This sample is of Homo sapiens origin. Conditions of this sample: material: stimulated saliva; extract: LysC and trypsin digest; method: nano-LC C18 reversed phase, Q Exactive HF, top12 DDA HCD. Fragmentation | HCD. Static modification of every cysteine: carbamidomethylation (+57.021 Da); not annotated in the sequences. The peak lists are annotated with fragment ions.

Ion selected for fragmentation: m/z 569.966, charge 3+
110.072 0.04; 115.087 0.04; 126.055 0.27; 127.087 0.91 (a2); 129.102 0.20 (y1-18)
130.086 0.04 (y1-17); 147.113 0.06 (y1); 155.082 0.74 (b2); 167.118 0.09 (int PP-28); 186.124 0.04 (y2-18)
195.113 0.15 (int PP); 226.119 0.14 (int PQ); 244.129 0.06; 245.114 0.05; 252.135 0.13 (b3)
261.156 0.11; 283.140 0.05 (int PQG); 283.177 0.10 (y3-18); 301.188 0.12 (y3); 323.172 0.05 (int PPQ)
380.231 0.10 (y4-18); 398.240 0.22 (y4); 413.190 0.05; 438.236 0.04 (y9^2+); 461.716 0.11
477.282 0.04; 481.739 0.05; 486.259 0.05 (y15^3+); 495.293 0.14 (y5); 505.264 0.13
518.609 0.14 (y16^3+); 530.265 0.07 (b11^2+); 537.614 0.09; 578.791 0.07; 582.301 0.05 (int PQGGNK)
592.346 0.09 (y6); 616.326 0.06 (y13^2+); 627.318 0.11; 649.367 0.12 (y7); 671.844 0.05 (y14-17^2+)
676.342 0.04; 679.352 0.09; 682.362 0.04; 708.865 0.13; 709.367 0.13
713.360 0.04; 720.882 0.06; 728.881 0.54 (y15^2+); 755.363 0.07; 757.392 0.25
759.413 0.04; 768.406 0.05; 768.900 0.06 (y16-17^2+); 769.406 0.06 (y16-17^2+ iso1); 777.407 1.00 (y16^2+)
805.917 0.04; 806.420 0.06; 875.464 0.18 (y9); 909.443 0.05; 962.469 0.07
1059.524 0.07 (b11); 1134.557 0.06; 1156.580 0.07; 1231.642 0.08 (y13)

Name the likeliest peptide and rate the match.
GPPPQGGNKPQ(deam)GPPPPGK (98%)